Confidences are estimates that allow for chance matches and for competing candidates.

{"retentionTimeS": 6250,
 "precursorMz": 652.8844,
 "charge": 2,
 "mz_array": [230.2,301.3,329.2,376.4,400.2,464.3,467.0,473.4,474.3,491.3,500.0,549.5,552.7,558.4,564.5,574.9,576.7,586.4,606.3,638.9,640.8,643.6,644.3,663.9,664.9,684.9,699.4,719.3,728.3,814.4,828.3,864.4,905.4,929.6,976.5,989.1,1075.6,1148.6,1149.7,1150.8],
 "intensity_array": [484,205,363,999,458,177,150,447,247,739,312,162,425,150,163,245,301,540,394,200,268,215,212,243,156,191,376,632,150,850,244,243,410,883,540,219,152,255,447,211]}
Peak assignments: 376.4 y1 | 491.3 y2 | 606.3 y3 | 719.3 y4 | 905.4 y5 | 976.5 y6 | 329.2 b1 | 400.2 b2 | 586.4 b3 | 699.4 b4 | 814.4 b5 | 929.6 b6 | 301.3 a1 | 558.4 a3 | 643.6 prec-H2O 2+
Proposed peptide: [TMT6plex]-VAWLDDK[TMT6plex] (99%)
Modifications: a TMT 6/10/11-plex tag on the N-terminus and a TMT 6/10/11-plex tag on K7
Monoisotopic mass: 1303.7542 Da
Precursor error: +0.0 ppm
Cleavages seen: 6 of 6
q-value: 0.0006
Measured neutral mass: 1303.754 Da

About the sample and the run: Organism: Paratrimastix pyriformis. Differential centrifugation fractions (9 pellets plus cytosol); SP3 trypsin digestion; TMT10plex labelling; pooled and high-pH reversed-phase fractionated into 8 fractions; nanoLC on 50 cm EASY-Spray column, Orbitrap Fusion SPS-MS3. Experimental condition: material: cells; tmt channels: differential centrifugation subcellular fractions (LOPIT). Protease: trypsin. Setup: Orbitrap Fusion, CID. Low-resolution MS/MS; allow 0.5 m/z on fragment masses.